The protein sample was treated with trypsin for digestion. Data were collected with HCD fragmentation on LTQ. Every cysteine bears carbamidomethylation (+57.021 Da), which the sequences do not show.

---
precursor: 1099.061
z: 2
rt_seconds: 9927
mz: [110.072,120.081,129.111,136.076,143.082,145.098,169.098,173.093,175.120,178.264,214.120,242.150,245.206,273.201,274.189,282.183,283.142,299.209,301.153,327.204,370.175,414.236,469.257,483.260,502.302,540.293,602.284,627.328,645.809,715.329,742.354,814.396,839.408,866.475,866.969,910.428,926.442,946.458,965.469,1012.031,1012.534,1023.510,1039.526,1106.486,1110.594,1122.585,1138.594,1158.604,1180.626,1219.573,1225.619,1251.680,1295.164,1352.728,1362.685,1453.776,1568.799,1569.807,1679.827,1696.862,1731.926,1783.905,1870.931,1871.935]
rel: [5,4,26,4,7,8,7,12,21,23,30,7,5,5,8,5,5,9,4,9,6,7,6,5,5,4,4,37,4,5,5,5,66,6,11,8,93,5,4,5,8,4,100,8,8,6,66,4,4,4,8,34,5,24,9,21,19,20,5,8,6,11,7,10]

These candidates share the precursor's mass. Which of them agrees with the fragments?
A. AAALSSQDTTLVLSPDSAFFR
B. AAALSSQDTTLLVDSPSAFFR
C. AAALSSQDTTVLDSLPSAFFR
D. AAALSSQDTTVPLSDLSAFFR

It's A: AAALSSQDTTLVLSPDSAFFR. Tally of matched b and y ions: 22 for A, 18 for B, 18 for C and 16 for D.

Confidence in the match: near certain, 99%
Matched peaks: {"1039.526": "y9", "926.442": "y8", "1138.594": "y10", "839.408": "y7", "627.328": "y5", "1251.680": "y11", "214.120": "b3", "1352.728": "y12", "1453.776": "y13", "175.120": "y1", "1569.807": "y14 isotope", "1568.799": "y14", "1783.905": "y16", "1871.935": "y17 isotope", "299.209": "a4", "327.204": "b4", "1696.862": "y15", "414.236": "b5", "143.082": "b2", "1870.931": "y17", "469.257": "y3", "483.260": "b6-18", "742.354": "y6", "1679.827": "y15-17", "946.458": "b10", "120.081": "imm. F", "1158.604": "b12", "540.293": "y4"}